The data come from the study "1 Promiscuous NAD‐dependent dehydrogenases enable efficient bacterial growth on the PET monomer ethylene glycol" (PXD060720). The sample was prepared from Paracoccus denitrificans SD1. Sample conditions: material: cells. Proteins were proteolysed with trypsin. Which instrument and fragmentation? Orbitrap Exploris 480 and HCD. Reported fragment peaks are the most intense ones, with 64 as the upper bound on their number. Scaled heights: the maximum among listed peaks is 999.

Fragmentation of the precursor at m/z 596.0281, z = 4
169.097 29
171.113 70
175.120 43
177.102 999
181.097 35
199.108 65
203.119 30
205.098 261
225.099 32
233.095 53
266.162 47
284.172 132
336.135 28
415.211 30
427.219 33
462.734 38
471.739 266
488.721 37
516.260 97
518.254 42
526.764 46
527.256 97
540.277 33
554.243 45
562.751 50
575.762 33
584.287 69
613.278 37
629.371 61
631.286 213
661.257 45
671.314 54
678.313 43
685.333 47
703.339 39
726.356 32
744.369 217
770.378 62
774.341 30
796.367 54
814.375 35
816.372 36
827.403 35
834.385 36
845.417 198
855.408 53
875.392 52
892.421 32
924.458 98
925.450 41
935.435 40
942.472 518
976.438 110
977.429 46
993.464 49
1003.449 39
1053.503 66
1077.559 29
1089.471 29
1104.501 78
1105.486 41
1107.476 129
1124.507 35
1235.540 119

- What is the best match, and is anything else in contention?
  GFMTTIHSYTGDQPTLDTMHK 0.99

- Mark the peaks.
  y2 +HK = 284.172 | y3 +M = 415.211 | y4 +T = 516.260 | y5 +D = 631.286 | y6 +L = 744.369 | y7 +T = 845.417 | y8 +P = 942.472 | y8 2+ = 471.739 | b2 +GF = 205.098 | b3 +M = 336.135 | y2-H2O = 266.162 | y5-H2O = 613.278 | y6-H2O = 726.356 | y7-H2O = 827.403 | y8-H2O = 924.458 | y8-NH3 = 925.450 | y8-H2O 2+ = 462.734 | y9-NH3 = 1053.503 | y9-H2O 2+ = 526.764 | y9-NH3 2+ = 527.256 | a2 = 177.102 | int PT-CO = 171.113 | int PT-H2O = 181.097 | int PT = 199.108 | int HS = 225.099 | int MT = 233.095 | int PTLD = 427.219

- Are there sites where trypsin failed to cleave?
  Missed cleavages: none.

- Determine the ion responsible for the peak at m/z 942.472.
  Peak m/z 942.472 -> y8: the last 8 residues (PTLDTMHK), charge 1+.

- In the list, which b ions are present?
  b2 and b3.